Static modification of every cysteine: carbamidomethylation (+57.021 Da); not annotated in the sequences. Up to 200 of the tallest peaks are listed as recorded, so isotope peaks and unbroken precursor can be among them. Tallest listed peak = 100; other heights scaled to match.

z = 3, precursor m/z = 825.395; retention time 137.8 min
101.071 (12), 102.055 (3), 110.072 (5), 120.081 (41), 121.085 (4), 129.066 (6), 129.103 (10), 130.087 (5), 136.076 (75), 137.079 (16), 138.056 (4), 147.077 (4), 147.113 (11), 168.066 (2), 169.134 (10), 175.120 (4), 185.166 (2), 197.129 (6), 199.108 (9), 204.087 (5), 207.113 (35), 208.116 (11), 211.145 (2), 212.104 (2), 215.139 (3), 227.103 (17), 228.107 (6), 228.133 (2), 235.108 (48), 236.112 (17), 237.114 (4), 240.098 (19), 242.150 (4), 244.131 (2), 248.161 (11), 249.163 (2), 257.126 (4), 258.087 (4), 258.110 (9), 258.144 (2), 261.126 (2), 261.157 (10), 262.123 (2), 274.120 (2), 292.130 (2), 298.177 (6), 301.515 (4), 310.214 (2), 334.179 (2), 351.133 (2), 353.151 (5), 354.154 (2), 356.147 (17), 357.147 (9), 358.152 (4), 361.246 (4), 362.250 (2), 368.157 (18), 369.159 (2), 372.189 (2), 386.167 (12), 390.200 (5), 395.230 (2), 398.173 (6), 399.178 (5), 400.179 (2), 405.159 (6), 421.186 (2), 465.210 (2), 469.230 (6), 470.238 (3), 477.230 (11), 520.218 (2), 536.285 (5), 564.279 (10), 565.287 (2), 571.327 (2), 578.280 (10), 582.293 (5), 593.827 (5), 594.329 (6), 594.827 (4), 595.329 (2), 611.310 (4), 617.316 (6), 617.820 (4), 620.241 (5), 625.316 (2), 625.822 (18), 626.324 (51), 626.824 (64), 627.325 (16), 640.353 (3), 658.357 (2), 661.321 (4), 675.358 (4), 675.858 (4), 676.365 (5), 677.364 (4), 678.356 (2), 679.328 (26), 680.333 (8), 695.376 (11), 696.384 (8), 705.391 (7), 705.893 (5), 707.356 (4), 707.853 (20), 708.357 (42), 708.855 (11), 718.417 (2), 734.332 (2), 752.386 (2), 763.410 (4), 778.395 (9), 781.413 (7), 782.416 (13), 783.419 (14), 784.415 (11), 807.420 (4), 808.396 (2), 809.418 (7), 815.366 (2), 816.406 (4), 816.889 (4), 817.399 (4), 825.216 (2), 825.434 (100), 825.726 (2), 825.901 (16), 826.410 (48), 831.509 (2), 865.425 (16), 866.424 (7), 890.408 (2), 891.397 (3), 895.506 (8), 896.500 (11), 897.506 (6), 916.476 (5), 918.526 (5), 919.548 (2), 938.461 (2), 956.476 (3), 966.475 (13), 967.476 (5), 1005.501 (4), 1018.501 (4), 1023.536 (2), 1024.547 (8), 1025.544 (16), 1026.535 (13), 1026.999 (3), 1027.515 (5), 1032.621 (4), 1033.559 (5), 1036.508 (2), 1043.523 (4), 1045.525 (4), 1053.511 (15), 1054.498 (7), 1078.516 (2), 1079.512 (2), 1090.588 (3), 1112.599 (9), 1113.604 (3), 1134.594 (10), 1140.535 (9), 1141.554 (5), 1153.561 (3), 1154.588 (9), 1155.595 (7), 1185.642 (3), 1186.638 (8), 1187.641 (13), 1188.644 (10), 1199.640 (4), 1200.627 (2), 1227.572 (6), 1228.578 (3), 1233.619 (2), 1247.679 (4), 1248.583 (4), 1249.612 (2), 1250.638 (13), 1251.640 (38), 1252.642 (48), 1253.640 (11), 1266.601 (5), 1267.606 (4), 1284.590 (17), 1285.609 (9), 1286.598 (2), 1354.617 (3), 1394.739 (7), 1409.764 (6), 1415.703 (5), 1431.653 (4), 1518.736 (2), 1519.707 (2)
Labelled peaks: 120.081: imm(F), 679.328: y6, 240.098: b2-H2O, 368.157: b3-H2O, 1284.590: y13, 865.425: y8, 1053.511: y10, 966.475: y9, 101.071: imm(Q), 386.167: b3, 695.376: b6, 147.113: y1, 477.230: y4, 578.280: y5, 564.279: b5-H2O, 261.157: y2, 129.103: y1-H2O, 258.110: b2, 1140.535: y11, 778.395: y7, 696.384: b6 M+1, 680.333: y6 M+1, 809.418: b8, 866.424: y8 M+1, 1227.572: y12, 967.476: y9 M+1, 390.200: y3, 130.087: y1-NH3, 582.293: b5, 1431.653: y14, 121.085: imm(F) M+1, 661.321: y6-H2O, 1043.523: b10, 102.055: a1, 956.476: b9, 1228.578: y12 M+1, 228.133: int. LGG, 369.159: b3-H2O M+1, 310.214: int. PVL, 571.327: int. PVLGGF, 274.120: int. GFS-H2O, 752.386: b7, 465.210: b4-H2O, 565.287: b5-H2O M+1, 678.356: b6-NH3, 890.408: y18²⁺, 372.189: y3-H2O, 244.131: y2-NH3, 1036.508: y21-NH3²⁺, 938.461: b9-H2O, 292.130: int. GFS
Candidate: EQQPVLGGFSFGSSSTSVTTSENK, 0.99
Mods: none
Formula: C105H164N28O41
Monoisotopic mass: 2473.1609 Da
Backbone bonds with an ion: 21 of 23
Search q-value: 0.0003
Protein match: Nuclear pore complex protein Nup153 (NUP153, A0A8V0YGY2)
Likely interfering peptide: SFYPEEISSM(+15.99)VLTK, 2+, precursor 823.90. Ions: 235.108: b2, 248.161: y2, 361.246: y3, 398.173: b3, 781.413: y7, 1023.536: y9

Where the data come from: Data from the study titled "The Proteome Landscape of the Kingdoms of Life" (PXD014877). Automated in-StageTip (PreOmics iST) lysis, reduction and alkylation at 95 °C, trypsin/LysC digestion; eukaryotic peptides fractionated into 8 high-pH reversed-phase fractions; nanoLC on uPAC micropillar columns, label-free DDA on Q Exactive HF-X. Sample details: organism: Gallus gallus; fraction: high-pH fraction 7. The enzyme used for digestion was trypsin. Fragmentation was carried out by HCD.